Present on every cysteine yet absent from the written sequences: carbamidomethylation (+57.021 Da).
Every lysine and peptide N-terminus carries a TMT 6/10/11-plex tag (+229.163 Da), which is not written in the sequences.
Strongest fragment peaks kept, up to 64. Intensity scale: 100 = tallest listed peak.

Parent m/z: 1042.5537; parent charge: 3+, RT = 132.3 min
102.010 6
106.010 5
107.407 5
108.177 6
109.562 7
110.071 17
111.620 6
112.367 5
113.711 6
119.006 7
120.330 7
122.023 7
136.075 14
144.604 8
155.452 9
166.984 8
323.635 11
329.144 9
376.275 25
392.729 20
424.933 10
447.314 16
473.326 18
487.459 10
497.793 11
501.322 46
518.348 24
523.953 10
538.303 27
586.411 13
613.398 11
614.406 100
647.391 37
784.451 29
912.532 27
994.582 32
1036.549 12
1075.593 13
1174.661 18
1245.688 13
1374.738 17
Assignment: TGLIPSNYVAEQAESIDNPLHEAAK
Est. probability: 0.99
Alternatives: none found
Modified residues: only the fixed ones | Calculated mass: 3124.6446 Da | Mass error: -1.7 ppm | Explained intensity: 75% | Backbone bonds with an ion: 13 of 24 | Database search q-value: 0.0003 | Protein match: Osteoclast-stimulating factor 1 (OSTF1, A0ABI7YQL7) | Location: 58-82 | Taxon: Felis catus | Neutral mass: 3124.639 Da
Peaks accounted for: 110.071 H immonium; 136.075 Y immonium; 329.144 internal-AEQ; 376.275 y(1); 392.729 y(5)^2; 447.314 y(2); 473.326 a(3); 497.793 y(7)^2; 501.322 b(3); 518.348 y(3); 586.411 a(4); 614.406 b(4); 647.391 y(4); 784.451 y(5); 912.532 b(7); 994.582 y(7); 1036.549 parent-H2O^3; 1075.593 b(8); 1174.661 b(9); 1245.688 b(10); 1374.738 b(11)

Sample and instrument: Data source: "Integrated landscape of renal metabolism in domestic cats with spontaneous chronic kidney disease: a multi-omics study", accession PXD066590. Biological source: Felis catus. Conditions of this sample: material: kidney cortex. The proteins were cleaved with trypsin. Mass spectrometer: Orbitrap Fusion Lumos.